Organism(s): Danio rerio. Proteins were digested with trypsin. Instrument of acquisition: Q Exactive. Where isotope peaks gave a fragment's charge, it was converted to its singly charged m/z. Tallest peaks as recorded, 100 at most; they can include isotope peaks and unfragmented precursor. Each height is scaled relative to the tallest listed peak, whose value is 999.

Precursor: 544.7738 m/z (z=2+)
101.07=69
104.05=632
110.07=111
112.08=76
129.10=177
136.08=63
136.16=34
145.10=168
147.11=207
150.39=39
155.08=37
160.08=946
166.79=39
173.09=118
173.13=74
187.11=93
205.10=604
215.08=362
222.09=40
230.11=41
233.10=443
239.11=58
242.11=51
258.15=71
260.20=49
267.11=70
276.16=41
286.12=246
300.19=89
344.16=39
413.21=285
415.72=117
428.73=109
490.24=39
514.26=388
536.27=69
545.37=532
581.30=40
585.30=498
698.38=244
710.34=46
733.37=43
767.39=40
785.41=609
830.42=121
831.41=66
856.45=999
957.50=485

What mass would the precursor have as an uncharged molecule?
It comes to 1087.533 Da, via (m/z − 1.00728) × 2.

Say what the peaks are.
104.05 → imm(M)
110.07 → imm(H)
129.10 → y1-18
145.10 → TA-28 internal
147.11 → y1
155.08 → TA-18 internal
173.09 → TA internal
205.10 → a2
215.08 → b2-18
233.10 → b2
239.11 → TH internal
258.15 → y2-18
267.11 → HE internal
276.16 → y2
286.12 → b3-18
413.21 → y3
428.73 → y8^2+
514.26 → y4
585.30 → y5
698.38 → y6
785.41 → y7
856.45 → y8
957.50 → y9

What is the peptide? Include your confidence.
MTASLATHEK
How sure: 99%

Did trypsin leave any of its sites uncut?
None.

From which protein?
Vitellogenin 1 (vtg1, Q1LWN2), residues 415 to 424 (not unique: other genes encoding it, 2).

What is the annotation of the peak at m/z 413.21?
The signal at m/z 413.21 corresponds to y3, namely the last 3 residues (HEK), charge 1+.

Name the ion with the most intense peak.
What appears at m/z 856.45 is y8, namely the last 8 residues (ASLATHEK), charge 1+.